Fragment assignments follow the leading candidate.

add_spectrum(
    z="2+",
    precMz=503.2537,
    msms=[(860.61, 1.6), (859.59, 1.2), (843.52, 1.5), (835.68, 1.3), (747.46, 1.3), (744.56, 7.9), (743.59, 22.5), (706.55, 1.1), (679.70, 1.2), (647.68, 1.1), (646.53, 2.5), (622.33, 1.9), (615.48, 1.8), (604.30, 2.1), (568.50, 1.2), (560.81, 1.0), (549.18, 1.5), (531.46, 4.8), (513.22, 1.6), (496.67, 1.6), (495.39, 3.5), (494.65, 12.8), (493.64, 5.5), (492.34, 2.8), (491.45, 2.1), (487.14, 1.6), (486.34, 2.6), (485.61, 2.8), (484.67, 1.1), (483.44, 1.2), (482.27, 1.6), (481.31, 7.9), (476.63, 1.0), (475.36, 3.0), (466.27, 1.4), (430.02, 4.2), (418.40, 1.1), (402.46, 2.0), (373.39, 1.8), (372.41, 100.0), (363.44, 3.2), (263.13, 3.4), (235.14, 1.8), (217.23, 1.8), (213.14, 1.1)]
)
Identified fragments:
ion	m/z
y4	531.46
y5	646.53
y6	743.59
y6²⁺	372.41
y7²⁺	430.02
b2	263.13
b4	475.36
b5	604.30
y6-H2O²⁺	363.44
p-H2O²⁺	494.65
y5 iso1	647.68
y6 iso1	744.56
Match: FDPDEVRK (very strong)
Formula: C44H68N12O15
Calculated mass: 1004.4927 Da
Error: +0.1 ppm
Share of listed intensity explained: 72%
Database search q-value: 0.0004
Protein match: ATP synthase F1 complex delta/epsilon subunit N-terminal domain-containing protein (SELMODRAFT_166842, D8R026)
Protein positions: 169-176
Stretches of unproven order: V6-K8

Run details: Biological source: Selaginella moellendorffii. Conditions of this sample: run type: fraction series; material: green tissue; extract: native protein extract, size exclusion chromatography; fraction: SEC fraction 05. Digestion of the proteins employed trypsin. Note that the instrument was Orbitrap Fusion Lumos. Fragment masses are of low resolution, good to about 0.5 m/z.